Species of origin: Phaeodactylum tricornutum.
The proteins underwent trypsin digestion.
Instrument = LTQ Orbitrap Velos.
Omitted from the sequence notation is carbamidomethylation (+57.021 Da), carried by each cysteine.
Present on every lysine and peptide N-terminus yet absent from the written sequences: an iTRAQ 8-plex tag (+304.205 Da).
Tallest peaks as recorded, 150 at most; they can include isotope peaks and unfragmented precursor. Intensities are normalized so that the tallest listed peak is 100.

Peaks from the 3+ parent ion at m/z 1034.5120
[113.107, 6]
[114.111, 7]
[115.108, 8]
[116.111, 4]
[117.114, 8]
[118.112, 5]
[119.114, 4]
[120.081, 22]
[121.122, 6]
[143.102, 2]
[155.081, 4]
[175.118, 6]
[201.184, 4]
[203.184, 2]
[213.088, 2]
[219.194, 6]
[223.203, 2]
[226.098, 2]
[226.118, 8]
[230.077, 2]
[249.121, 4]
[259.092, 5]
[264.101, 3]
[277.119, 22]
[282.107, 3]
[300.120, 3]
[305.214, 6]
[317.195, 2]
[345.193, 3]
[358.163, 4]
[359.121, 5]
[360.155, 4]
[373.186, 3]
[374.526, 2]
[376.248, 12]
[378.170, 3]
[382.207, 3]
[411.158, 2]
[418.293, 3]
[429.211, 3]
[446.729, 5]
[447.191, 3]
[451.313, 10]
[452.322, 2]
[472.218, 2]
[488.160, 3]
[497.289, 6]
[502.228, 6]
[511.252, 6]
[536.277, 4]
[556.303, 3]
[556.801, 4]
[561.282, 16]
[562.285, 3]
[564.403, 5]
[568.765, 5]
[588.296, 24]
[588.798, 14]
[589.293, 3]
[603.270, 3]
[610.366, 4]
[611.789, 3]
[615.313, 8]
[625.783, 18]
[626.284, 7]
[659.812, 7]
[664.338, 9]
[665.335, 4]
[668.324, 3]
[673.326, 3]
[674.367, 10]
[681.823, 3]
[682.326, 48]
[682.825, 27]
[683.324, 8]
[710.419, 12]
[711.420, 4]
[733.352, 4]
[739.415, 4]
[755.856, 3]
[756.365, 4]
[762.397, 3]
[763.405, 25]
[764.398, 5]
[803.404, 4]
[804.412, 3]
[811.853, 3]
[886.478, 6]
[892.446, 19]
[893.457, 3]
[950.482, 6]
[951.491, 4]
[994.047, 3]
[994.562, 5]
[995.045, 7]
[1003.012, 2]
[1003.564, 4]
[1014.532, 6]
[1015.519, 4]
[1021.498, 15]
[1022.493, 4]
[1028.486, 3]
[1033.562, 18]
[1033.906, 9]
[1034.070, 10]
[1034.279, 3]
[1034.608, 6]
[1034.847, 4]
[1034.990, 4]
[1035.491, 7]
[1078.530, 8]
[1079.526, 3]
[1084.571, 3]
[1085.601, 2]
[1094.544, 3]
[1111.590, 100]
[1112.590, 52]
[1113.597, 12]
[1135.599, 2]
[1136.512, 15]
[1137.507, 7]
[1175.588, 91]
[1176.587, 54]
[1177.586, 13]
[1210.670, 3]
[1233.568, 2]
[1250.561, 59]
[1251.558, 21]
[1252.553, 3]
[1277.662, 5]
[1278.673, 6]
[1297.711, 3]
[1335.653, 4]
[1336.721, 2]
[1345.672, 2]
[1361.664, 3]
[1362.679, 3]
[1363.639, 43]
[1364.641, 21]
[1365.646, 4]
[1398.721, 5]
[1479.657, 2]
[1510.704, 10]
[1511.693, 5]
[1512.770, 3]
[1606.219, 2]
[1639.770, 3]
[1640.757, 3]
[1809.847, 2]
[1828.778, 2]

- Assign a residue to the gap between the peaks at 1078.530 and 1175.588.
  Gap of 97.058 observed, consistent with residue mass 97.053 for proline (P).

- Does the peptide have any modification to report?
  Yes: oxidation on M22.

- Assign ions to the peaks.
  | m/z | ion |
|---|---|
| 113.107 | reporter |
| 114.111 | reporter |
| 115.108 | reporter |
| 116.111 | reporter |
| 117.114 | reporter |
| 118.112 | reporter |
| 119.114 | reporter |
| 121.122 | reporter |
| 155.081 | int(PG) |
| 175.118 | y1 |
| 226.118 | int(PGA) |
| 230.077 | int(DN) |
| 249.121 | int(FE-CO) |
| 259.092 | int(EE) |
| 277.119 | int(FE) |
| 305.214 | cleaved tag |
| 317.195 | y3 |
| 359.121 | int(EDN) |
| 373.186 | int(PGAF) |
| 376.248 | b1 |
| 488.160 | int(EEDN) |
| 502.228 | int(PGAFE) |
| 511.252 | y9++ |
| 536.277 | b2 |
| 561.282 | y5 |
| 562.285 | y5 13C |
| 588.296 | y11++ |
| 588.798 | y11++ 13C |
| 610.366 | y6-CH4SO |
| 615.313 | int(PGAFEL) |
| 664.338 | b3 |
| 674.367 | y6 |
| 763.405 | b4 |
| 803.404 | y7 |
| 804.412 | y7 13C |
| 886.478 | y8-CH4SO |
| 892.446 | b5 |
| 893.457 | b5 13C |
| 950.482 | y8 |
| 951.491 | y8 13C |
| 1014.532 | y10-CH4SO |
| 1021.498 | b6 |
| 1022.493 | b6 13C |
| 1028.486 | prec-H2O+++ |
| 1078.530 | y10 |
| 1079.526 | y10 13C |
| 1111.590 | y11-CH4SO |
| 1112.590 | y11-CH4SO 13C |
| 1113.597 | y11-CH4SO 13C2 |
| 1136.512 | b7 |
| 1137.507 | b7 13C |
| 1175.588 | y11 |
| 1176.587 | y11 13C |
| 1177.586 | y11 13C2 |
| 1250.561 | b8 |
| 1251.558 | b8 13C |
| 1252.553 | b8 13C2 |
| 1335.653 | a9 |
| 1361.664 | y13 |
| 1362.679 | y13 13C |
| 1363.639 | b9 |
| 1364.641 | b9 13C |
| 1365.646 | b9 13C2 |
| 1510.704 | b10 |
| 1639.770 | b11 |
| 1809.847 | b13-H2O |

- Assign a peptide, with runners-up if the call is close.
  ACQVEEDNIFETSVPGAFELPM[Oxidation]AAR
Chance of being right: 0.90